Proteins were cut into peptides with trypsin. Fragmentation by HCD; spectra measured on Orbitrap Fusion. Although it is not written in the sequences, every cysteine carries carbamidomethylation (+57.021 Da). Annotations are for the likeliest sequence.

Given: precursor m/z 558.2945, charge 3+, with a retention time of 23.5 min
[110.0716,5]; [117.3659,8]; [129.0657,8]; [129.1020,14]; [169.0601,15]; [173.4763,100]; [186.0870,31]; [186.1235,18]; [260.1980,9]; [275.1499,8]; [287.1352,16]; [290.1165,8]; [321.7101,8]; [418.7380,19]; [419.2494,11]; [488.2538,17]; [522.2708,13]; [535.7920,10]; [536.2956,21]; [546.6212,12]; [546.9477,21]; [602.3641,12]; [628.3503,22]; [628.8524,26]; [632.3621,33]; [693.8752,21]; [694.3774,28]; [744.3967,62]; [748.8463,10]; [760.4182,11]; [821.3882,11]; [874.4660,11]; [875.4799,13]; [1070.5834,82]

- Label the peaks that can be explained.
  y2 +LK 260.20
y6 632.36
y7 +Q 760.42
y8 +N 874.47
y10 +PV 1070.58
y10++ 535.79
y12++ +GK 628.35
y13++ +M 693.88
y14++ +T 744.40
b2 +GQ 186.09
b3 +T 287.14
y1-H2O 129.10
b2-NH3 169.06
int GK 186.12
int TMG 290.12
y12++ 13C 628.85
y13++ 13C 694.38

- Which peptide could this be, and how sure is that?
  - GQTMGKPVNQGVSELK (99%)

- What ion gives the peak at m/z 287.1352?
  m/z: 287.1352 | Ion: b3 | Description: the first 3 residues (GQT), charge 1+

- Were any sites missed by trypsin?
  Zero missed sites.

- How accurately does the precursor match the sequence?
  From the calculated m/z, 558.2944, an error of +0.2 ppm follows.